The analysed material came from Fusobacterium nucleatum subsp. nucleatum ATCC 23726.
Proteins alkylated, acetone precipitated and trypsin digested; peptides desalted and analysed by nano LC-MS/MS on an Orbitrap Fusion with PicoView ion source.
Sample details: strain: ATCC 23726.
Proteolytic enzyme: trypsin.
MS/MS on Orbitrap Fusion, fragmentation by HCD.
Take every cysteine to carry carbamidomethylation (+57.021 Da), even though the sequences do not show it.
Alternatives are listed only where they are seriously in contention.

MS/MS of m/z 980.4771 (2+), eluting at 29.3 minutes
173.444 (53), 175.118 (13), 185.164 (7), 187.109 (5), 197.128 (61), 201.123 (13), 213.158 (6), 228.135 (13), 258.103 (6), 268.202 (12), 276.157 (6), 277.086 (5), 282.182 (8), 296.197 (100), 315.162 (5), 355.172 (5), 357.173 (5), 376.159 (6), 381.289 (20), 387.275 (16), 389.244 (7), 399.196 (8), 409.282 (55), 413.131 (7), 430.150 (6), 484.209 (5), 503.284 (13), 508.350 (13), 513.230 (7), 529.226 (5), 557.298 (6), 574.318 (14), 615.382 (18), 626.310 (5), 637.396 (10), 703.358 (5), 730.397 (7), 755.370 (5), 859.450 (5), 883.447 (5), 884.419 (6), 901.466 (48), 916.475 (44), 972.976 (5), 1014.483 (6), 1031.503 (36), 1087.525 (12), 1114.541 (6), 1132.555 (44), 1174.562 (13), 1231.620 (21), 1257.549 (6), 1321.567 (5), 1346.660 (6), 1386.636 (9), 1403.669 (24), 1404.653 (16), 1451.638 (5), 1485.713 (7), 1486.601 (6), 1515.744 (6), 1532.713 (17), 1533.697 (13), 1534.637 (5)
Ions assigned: y1 at 175.12 | y3 at 387.28 | y5 at 615.38 | y6 at 730.40 | y7 at 859.45 | y8 at 916.48 | y9 at 1031.50 | y10 at 1132.56 | y11 at 1231.62 | y12 at 1346.66 | y13 at 1403.67 | y14 at 1532.71 | b2 at 201.12 | b5 at 557.30 | y9-NH3 at 1014.48 | y10-H2O at 1114.54 | y13-NH3 at 1386.64 | b3-H2O at 282.18
Leading candidate: ISVQEGDVTDGEDLDLVR
Probability correct: 0.99
Close rivals: n/a
Molecular formula: C81H134N22O34
Calculated mass: 1958.9433 Da
Mass error: -1.9 ppm
Intensity explained: 32%
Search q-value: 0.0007
Source protein: Tetratricopeptide repeat protein (HMPREF0397_0107, D5RA72)
Protein positions: 281-298